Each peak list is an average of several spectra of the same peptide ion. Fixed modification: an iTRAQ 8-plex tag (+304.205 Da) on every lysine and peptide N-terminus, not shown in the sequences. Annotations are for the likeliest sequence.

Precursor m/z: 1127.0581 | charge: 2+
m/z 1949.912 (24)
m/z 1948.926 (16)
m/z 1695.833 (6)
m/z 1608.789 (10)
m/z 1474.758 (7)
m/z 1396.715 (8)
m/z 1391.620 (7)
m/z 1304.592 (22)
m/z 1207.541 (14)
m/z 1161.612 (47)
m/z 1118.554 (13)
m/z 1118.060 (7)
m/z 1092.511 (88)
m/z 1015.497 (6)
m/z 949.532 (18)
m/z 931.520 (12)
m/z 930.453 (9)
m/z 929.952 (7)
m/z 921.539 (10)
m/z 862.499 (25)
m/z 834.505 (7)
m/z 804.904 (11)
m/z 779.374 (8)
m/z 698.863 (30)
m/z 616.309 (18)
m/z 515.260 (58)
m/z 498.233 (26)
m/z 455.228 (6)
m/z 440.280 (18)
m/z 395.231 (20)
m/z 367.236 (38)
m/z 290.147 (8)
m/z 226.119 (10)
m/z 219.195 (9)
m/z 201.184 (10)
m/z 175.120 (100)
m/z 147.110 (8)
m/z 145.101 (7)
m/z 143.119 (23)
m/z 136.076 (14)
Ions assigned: 136.08 = Y immonium, 175.12 = y1, 226.12 = internal PQ, 290.15 = y2, 498.23 = y4-NH3, 515.26 = y4, 616.31 = y5, 779.37 = y6, 834.51 = a5, 862.50 = b5, 921.54 = a6, 931.52 = b6-H2O, 949.53 = b6, 1092.51 = y9, 1118.06 = precursor-H2O++, 1118.55 = precursor-NH3++, 1161.61 = b8, 1207.54 = y10, 1304.59 = y11, 1391.62 = y12, 1474.76 = b11
Proposed sequence: Q[Gln->pyro-Glu]IGIYSPN[Deamidated]GQQYTPQDR (secure, 99%)
Calculated monoisotopic mass: 2252.1016 Da; Matched intensity: 66%; Cleavages seen: 9 of 16; Protein: Pyruvate dehydrogenase E1 component (aceE, P0AFG8); Species: Escherichia coli

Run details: Sample from Escherichia coli. The peptide ions were fragmented by HCD.